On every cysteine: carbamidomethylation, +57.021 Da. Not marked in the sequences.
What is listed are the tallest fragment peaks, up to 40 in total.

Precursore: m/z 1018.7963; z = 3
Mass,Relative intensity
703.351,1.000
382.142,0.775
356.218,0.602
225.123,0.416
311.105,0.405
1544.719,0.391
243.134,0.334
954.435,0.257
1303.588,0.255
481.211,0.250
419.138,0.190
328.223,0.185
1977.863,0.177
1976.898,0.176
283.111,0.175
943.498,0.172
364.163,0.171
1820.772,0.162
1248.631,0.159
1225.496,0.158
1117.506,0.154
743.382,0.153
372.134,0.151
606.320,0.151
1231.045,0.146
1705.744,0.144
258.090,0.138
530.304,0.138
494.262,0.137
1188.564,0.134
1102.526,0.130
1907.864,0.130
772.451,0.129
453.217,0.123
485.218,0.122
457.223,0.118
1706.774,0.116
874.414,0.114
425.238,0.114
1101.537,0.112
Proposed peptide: M[Oxidation]YAVLPCGGIGVDSDTVWNEMHSSSAVR
Posterior probability: 90%
PTMs: oxidation on M1 | Elemental formula: C129H200N36O44S3 | Calculated monoisotopic mass: 3053.3681 Da | From protein: Histone deacetylase 5 (HDAC5, Q9UQL6) | Measured neutral mass: 3053.367 Da
Peak assignments: 382.142 b3; 311.105 b2; 1303.588 y11; 481.211 b4; 419.138 DSDT internal; 1976.898 y18; 283.111 a2; 1820.772 y16; 1117.506 y10; 743.382 y7; 372.134 PCGG internal; 606.320 y6; 1231.045 y23++; 1705.744 y15; 453.217 a4; 485.218 PCGGI internal; 874.414 y8

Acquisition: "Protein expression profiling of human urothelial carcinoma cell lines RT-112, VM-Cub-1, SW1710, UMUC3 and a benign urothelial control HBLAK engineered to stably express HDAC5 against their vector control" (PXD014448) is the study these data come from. The sample was sourced from Homo sapiens. Sample conditions: strain: VM-CUB-1; material: cultured cells; genotype: HDAC5 overexpression (lentiviral); health: urothelial carcinoma; medium: DMEM GlutaMAX with 10% fetal calf serum. Proteolysis was carried out with trypsin. For these measurements the instrument was Q Exactive and fragmentation was done by HCD.